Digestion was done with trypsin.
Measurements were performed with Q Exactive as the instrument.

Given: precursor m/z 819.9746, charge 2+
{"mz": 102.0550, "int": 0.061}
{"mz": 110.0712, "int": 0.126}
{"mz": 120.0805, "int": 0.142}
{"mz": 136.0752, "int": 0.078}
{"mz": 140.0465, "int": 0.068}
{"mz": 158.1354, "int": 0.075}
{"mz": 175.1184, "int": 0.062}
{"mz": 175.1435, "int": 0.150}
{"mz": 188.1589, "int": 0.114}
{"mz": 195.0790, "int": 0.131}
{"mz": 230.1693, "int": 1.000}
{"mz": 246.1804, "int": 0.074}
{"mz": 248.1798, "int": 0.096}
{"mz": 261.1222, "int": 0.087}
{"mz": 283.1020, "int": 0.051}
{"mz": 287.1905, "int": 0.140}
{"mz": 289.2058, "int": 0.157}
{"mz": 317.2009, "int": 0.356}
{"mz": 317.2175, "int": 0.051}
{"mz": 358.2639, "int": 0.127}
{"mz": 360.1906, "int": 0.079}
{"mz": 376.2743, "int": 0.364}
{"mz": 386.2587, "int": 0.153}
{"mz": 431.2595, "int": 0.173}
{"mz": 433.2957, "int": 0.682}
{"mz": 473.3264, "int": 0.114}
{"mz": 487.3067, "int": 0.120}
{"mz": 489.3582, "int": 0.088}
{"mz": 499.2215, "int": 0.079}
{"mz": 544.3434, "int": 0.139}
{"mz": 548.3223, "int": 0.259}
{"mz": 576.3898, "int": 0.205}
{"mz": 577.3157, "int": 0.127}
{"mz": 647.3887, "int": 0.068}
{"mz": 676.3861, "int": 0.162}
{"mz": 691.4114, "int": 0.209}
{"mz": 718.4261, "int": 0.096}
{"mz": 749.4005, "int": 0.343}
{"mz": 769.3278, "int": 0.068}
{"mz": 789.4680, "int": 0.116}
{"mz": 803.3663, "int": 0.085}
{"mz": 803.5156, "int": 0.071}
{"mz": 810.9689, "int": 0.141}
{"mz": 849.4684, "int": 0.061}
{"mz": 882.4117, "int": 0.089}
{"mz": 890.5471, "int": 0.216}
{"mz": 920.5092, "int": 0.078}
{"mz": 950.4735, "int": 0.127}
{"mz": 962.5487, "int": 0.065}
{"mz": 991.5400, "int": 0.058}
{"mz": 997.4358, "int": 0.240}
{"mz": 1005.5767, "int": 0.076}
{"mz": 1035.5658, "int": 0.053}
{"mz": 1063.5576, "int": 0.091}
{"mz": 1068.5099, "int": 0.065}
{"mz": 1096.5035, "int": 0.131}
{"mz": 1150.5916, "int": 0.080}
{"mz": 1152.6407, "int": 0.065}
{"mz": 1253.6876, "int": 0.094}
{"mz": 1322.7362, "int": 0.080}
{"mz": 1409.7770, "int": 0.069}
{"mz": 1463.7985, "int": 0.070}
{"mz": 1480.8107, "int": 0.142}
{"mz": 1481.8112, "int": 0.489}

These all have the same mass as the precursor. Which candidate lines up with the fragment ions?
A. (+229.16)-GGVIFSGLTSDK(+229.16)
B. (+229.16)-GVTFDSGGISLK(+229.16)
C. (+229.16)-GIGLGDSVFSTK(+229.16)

Option B: (+229.16)-GVTFDSGGISLK(+229.16).

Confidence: almost certain, 99%
Marked peaks:
intact tag: 230.1693
y1: 376.2743
b5: 749.4005
y7: 890.5471
y3: 576.3898
b2: 386.2587
imm F: 120.0805
parent-H2O^2: 810.9689
b1: 287.1905
a2: 358.2639
b8: 950.4735
b3: 487.3067
y10: 1253.6876
b9: 1063.5576
y2: 489.3582
b10: 1150.5916
y8: 1005.5767
y6: 803.5156
y9: 1152.6407
a9: 1035.5658